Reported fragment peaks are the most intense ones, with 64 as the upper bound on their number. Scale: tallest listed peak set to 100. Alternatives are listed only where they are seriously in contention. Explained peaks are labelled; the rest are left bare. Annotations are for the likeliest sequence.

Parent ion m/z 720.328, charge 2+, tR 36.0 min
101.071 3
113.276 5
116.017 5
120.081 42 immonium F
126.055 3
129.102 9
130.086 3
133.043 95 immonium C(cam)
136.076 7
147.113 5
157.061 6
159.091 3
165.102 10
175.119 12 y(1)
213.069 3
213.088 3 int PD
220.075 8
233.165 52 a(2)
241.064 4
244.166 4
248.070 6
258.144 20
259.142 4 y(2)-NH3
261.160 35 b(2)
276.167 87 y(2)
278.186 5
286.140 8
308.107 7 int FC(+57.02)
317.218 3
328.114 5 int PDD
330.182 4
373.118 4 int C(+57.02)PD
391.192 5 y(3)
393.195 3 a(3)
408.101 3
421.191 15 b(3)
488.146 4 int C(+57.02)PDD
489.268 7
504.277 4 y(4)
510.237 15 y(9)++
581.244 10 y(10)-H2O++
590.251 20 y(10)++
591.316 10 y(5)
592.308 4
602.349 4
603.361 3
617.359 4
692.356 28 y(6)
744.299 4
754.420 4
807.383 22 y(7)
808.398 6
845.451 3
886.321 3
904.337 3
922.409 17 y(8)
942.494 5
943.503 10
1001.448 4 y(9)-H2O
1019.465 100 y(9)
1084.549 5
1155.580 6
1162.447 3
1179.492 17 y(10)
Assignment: LFC(+57.02)PDDTSLDTR, 0.99
Mods: carbamidomethylation on C3
Monoisotopic mass: 1438.6398 Da
Precursor neutral mass: 1438.641 Da
Residues the ladder does not order: L1-F2
Likely also present: C(+57.02)SC(+57.02)SPGWIGDGIK [z=2] - y(1) 147.11, b(2) 248.07, y(3) 317.22, b(3) 408.10, y(5) 489.27, y(6) 602.35, y(8) 845.45

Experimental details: The material is from Sus scrofa domesticus. Conditions of this sample: material: decellularized heart extracellular matrix hydrogel. The digestion used trypsin. The instrument was Q Exactive HF, and the fragmentation method was HCD.